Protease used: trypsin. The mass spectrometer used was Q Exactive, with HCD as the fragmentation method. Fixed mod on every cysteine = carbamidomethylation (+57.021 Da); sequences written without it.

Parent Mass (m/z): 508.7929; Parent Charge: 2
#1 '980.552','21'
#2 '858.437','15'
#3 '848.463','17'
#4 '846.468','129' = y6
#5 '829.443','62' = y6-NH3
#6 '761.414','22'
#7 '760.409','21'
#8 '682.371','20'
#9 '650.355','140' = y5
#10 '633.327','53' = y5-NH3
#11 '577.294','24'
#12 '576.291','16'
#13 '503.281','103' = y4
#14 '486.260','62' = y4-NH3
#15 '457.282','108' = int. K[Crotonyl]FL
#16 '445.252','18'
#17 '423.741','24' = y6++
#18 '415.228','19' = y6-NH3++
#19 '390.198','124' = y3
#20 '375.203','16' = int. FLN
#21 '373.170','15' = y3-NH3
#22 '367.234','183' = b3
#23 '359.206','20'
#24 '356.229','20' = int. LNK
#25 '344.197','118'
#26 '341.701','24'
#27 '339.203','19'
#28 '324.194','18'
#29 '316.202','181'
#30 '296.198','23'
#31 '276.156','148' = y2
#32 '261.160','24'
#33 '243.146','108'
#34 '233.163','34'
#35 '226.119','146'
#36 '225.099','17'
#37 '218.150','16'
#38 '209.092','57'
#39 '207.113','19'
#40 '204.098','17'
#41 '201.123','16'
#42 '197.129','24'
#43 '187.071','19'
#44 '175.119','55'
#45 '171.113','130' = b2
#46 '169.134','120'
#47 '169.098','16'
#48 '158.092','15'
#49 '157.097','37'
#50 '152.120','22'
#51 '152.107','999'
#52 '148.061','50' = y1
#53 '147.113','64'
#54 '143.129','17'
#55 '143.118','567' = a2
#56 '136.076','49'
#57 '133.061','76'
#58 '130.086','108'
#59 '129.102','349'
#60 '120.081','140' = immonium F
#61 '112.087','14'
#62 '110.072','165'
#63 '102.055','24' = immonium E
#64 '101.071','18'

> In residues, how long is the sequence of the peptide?
It contains 8 residues.

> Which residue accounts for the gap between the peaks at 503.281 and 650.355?
The gap comes to 147.074. The residue that fits is phenylalanine (F), residue mass 147.068.

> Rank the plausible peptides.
{"AVK[Crotonyl]FLNKE": "99%"}

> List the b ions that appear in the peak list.
b2 and b3.

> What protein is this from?
Glycerophosphodiester phosphodiesterase, periplasmic (glpQ, P09394), residues 351 to 358.

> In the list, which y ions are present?
y1, y2, y3, y4, y5 and y6.